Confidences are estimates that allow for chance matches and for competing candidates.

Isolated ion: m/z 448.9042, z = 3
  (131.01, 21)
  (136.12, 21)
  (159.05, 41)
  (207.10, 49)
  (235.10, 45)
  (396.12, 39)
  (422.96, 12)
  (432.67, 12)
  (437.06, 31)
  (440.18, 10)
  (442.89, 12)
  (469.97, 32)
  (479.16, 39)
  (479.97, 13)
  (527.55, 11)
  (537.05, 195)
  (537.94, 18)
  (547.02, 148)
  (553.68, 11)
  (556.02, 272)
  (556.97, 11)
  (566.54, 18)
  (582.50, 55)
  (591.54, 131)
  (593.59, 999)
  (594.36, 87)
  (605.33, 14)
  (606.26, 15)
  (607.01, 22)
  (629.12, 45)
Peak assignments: {"207.10": "a2", "235.10": "b2", "469.97": "y8-18^2+", "479.16": "y8^2+", "547.02": "y10-18^2+", "556.02": "y10^2+", "582.50": "y11-18^2+", "591.54": "y11^2+"}
Proposed peptide: YAGPHTLVEMVK
Posterior probability: 90%
PTMs: none; Precursor error: +0.0 ppm; Bond coverage: 3 of 11; Measured neutral mass: 1343.691 Da; Residues the ladder does not order: G3-P4, H5-K12

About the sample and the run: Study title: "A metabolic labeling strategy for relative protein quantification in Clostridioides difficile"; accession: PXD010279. Derived from Clostridioides difficile 630. Recorded for this sample: strain: 630Δerm; material: cells; extract: cytosolic protein fraction; medium: brain heart infusion (BHI) complex medium; time: late exponential phase; internal standard: 15N-labelled cells grown on 15N-CDCM. Protein digestion was performed with trypsin. Run on LTQ Orbitrap Velos, fragmented with CID. Low-resolution MS/MS; allow 0.5 m/z on fragment masses.